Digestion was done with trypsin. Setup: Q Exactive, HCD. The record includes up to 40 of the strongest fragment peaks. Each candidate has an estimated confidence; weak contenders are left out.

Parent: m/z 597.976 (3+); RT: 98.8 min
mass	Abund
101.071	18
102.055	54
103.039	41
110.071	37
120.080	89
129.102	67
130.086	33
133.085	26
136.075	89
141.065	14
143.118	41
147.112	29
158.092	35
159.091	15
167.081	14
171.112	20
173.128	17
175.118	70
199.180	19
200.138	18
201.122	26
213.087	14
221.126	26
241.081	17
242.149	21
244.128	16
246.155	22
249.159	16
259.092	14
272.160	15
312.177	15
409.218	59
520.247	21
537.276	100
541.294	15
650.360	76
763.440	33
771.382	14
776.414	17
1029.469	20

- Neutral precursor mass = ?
  1790.906 Da, the result of (m/z minus 1.00728) times 3.

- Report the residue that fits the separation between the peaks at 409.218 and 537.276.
  Taking the difference yields 128.058, in agreement with glutamine (Q), residue mass 128.059.

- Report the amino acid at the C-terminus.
  Arginine, symbol R.

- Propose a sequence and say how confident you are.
  KDPSLTEEELLQYAR (99%)

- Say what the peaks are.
  175.118: y1, 246.155: y2, 409.218: y3, 537.276: y4, 650.360: y5, 763.440: y6, 244.128: b2, 541.294: b5, 771.382: b7, 1029.469: b9, 158.092: y1-NH3, 520.247: y4-NH3, 173.128: int SL-CO, 201.122: int SL, 213.087: int DP, 241.081: int EE-H2O, 242.149: int LQ, 259.092: int EE, 101.071: imm(Q), 102.055: imm(E), 136.075: imm(Y)

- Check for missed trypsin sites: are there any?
  Missed after K1; count 1.